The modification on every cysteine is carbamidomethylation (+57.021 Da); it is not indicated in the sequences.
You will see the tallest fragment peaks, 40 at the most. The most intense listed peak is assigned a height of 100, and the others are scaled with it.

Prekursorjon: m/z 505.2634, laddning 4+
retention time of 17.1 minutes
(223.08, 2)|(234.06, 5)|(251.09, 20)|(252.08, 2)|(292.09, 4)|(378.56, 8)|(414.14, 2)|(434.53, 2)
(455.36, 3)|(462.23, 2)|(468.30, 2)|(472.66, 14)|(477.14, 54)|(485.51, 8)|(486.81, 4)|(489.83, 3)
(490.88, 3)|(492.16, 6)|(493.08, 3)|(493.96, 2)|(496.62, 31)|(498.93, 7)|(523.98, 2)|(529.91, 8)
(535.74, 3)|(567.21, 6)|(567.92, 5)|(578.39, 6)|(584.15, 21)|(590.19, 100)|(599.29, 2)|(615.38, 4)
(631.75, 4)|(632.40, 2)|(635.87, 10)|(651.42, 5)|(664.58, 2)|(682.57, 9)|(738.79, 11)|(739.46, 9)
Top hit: LHYQLTEHQRIHTGER 99%
PTMs: none; Molecular formula: C87H136N30O26; Theoretical neutral mass: 2017.0242 Da; Precursor error: +0.1 ppm; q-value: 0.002; Observed mass: 2017.024 Da; Order taken from the database: E7-H8, Q9-I11, T13-R16
Annotation:
ion	m/z
y14+++	590.19
y14-H2O+++	584.15
b2	251.09
y12++	738.79
y15+++	635.87
y11++	682.57
y8++	498.93
y10++	631.75
a2	223.08
b3	414.14
y4	462.23
y5	599.29

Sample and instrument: Data were collected with CID fragmentation on Orbitrap Fusion ETD. Expect fragment mass errors of up to 0.5 m/z. These are synthetic peptides, not a digest.